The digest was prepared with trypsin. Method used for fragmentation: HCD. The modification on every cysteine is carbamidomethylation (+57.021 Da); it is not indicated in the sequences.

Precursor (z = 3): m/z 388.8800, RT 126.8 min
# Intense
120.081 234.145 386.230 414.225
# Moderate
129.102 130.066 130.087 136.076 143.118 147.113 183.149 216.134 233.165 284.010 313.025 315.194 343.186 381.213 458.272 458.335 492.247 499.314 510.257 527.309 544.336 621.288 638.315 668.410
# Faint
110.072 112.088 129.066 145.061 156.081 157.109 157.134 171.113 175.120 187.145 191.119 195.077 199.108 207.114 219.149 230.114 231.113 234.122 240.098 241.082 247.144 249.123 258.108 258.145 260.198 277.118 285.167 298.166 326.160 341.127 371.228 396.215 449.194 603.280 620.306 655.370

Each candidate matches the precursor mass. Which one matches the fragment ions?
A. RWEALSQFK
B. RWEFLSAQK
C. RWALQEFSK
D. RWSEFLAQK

C, namely RWALQEFSK. Matched b and y ions stand at 2 for A, 2 for B, 9 for C and 2 for D.

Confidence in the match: 0.90
Fragment matches: 112.088 -> imm. R-NH3; 120.081 -> imm. F; 129.102 -> y1-H2O+; 130.087 -> y1-NH3+; 147.113 -> y1+; 216.134 -> y2-H2O+; 230.114 -> internal QE-CO; 234.145 -> y2+; 240.098 -> internal QE-H2O; 249.123 -> internal EF-CO; 258.108 -> internal QE; 277.118 -> internal EF; 315.194 -> a2+; 326.160 -> b2-NH3+; 343.186 -> b2+; 381.213 -> y3+; 386.230 -> a3+; 396.215 -> b3-H2O+; 414.225 -> b3+; 492.247 -> y4-H2O+; 499.314 -> a4+; 510.257 -> y4+; 527.309 -> b4+; 620.306 -> y5-H2O+; 621.288 -> y5-NH3+; 638.315 -> y5+; 655.370 -> b5+